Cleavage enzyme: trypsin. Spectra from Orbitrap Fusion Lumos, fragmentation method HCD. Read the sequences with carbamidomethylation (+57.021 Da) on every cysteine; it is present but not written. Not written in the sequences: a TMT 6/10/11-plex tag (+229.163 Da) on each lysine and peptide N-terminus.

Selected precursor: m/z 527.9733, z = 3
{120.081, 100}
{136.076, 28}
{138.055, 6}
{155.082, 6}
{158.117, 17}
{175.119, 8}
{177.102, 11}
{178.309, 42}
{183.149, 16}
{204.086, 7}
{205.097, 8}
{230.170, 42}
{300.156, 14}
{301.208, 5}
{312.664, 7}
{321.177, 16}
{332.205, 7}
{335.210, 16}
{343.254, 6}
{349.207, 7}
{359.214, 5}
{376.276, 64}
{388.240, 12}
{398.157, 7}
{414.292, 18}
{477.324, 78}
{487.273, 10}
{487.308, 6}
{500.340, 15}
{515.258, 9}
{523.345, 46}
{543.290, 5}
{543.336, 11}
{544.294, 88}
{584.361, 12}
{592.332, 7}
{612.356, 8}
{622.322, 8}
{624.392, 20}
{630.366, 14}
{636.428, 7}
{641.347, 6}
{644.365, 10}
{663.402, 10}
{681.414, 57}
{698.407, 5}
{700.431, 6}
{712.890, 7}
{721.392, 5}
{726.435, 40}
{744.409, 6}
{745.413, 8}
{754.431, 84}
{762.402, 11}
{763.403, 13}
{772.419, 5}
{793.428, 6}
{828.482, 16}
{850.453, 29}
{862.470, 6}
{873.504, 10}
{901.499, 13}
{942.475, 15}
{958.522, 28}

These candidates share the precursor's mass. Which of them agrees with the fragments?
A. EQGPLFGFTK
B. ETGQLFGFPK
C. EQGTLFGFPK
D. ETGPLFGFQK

A, that is, EQGPLFGFTK. Looking at matched b and y ions, we get 13 for A, 3 for B, 5 for C and 3 for D.

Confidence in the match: very strong
Peaks accounted for:
376.276  y1
477.324  y2
624.392  y3
681.414  y4
828.482  y5
612.356  y9^2
359.214  b1
487.273  b2
544.294  b3
641.347  b4
754.431  b5
901.499  b6
958.522  b7
663.402  y4-H2O
332.205  y4-H2O^2
726.435  a5
873.504  a6
155.082  int(GP)
177.102  int(FG-CO)
205.097  int(FG)
120.081  imm. F
230.170  cleaved tag